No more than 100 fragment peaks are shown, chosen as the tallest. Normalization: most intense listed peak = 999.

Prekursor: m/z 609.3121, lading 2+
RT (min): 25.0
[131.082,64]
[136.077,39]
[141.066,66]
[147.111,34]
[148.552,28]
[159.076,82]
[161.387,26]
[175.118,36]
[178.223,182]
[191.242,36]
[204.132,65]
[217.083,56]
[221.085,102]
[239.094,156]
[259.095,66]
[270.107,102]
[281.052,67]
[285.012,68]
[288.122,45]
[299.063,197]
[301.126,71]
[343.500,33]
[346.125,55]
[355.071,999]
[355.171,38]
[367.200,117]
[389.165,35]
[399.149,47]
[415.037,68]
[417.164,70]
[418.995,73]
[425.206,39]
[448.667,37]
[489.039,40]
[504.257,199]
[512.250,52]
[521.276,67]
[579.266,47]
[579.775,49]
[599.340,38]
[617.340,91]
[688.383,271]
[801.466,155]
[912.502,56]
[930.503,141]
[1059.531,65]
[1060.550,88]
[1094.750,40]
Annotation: 147.111: y1 +K, 204.132: y2 +G, 367.200: y3 +Y, 504.257: y4 +H, 617.340: y5 +I, 688.383: y6 +A, 801.466: y7 +L, 930.503: y8 +E, 1059.531: y9 +E, 159.076: b2 +AS, 288.122: b3 +E, 417.164: b4 +E, 912.502: y8-H2O, 521.276: y9-H2O²⁺, 141.066: b2-H2O, 270.107: b3-H2O, 399.149: b4-H2O, 131.082: a2, 389.165: a4, 346.125: internal SEE, 136.077: imm. Y
Suggested sequence: ASEELAIHYGK
Reliability: 99%
Modifications: none
Elemental formula: C54H84N14O18
Calculated monoisotopic mass: 1216.6088 Da
Mass error: +0.7 ppm
Cleavages seen: 9 of 10
Source protein: Uncharacterized protein (I4F81_004371, A0ACC3BVT1)
Stretches of unproven order: A1-S2

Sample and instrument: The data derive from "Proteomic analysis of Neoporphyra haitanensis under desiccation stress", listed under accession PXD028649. Sample organism: Pyropia haitanensis. The protease used was trypsin. The spectra come from Orbitrap Fusion Lumos, and fragmentation was by HCD.